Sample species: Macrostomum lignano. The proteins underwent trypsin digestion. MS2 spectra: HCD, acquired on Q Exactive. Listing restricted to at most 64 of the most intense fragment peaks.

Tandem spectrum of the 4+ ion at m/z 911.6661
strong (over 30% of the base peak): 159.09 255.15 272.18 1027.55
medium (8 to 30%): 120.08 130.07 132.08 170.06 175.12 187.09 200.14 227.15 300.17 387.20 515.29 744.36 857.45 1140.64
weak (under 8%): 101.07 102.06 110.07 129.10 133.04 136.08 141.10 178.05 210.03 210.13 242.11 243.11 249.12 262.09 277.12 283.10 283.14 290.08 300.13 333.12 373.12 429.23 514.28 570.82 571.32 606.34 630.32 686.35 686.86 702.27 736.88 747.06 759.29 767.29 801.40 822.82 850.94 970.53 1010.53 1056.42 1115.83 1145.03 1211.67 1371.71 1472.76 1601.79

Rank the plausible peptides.
- WIFEC(cam)QHGPAEC(cam)EGNQVETC(cam)AIGLLNDKPDR	99%

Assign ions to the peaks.
101.07 = imm. Q | 102.06 = imm. E | 110.07 = imm. H | 120.08 = imm. F | 133.04 = imm. C(cam) | 159.09 = imm. W | 175.12 = y_1 | 243.11 = int NQ | 249.12 = int FE-CO | 262.09 = int TC(cam) | 272.18 = a_2 | 277.12 = int FE | 290.08 = int EC(cam) | 300.13 = int GNQ | 300.17 = b_2 | 333.12 = int TC(cam)A | 387.20 = y_3 | 429.23 = y_7²⁺ | 514.28 = y_9²⁺ | 515.29 = y_4 | 570.82 = y_10²⁺ | 571.32 = y_10²⁺ M+1 | 606.34 = y_11²⁺ | 630.32 = y_5 | 686.35 = y_12²⁺ | 736.88 = y_13²⁺ | 744.36 = y_6 | 801.40 = y_14²⁺ | 850.94 = y_15²⁺ | 857.45 = y_7 | 970.53 = y_8 | 1010.53 = y_9-NH3 | 1027.55 = y_9 | 1140.64 = y_10 | 1145.03 = y_20²⁺ | 1211.67 = y_11 | 1371.71 = y_12 | 1472.76 = y_13 | 1601.79 = y_14